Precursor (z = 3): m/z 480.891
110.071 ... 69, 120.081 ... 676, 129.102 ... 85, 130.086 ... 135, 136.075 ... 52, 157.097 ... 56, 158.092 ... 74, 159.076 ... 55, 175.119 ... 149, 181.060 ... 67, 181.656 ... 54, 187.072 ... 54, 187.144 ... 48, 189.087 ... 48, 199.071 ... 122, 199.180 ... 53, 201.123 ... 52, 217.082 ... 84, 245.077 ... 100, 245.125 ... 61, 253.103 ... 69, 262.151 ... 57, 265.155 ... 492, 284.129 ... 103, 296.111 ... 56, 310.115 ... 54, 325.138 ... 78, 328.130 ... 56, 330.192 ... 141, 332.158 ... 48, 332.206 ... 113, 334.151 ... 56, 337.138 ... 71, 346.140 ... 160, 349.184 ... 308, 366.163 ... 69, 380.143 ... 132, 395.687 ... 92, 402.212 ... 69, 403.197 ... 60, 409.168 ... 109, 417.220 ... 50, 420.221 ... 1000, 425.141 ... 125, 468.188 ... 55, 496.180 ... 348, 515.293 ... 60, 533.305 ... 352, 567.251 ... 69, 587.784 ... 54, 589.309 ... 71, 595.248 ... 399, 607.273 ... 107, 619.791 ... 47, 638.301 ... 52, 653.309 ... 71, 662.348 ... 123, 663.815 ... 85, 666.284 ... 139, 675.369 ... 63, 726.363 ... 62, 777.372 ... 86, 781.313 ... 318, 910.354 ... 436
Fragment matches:
- y1, 175.119
- y5, 653.309
- y6^2+, 395.687
- y10^2+, 619.791
- y1-17, 158.092
- y5-64, 589.309
- y6-64, 726.363
- y10-64^2+, 587.784
- immonium H, 110.071
- immonium F, 120.081
- immonium Y, 136.075
Putative peptide: TTAETFHAM[+15.9949]YPR, fairly confident, 90%
PTMs: oxidation on M9
Calculated mass: 1439.6503 Da
Intensity explained: 16%
Protein: Decaprenylphosphoryl-beta-D-ribose oxidase (dprE1, P9WJF1)
Location: 422-433
Species: Mycobacterium tuberculosis
Likely also present: DGHDAVADEIASSR (3+, m/z 481.56): y2 262.151, b3 310.115, y3 349.184, y4 420.221, b4 425.141, b5 496.180, y5 533.305, b6 595.248, y6 662.348, b7 666.284, y7 777.372, b8 781.313, b9 910.354

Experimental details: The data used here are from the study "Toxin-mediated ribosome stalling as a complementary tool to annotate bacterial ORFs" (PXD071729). Species of origin: Mycobacterium tuberculosis H37Rv. The proteins underwent trypsin digestion. Run on Orbitrap Eclipse.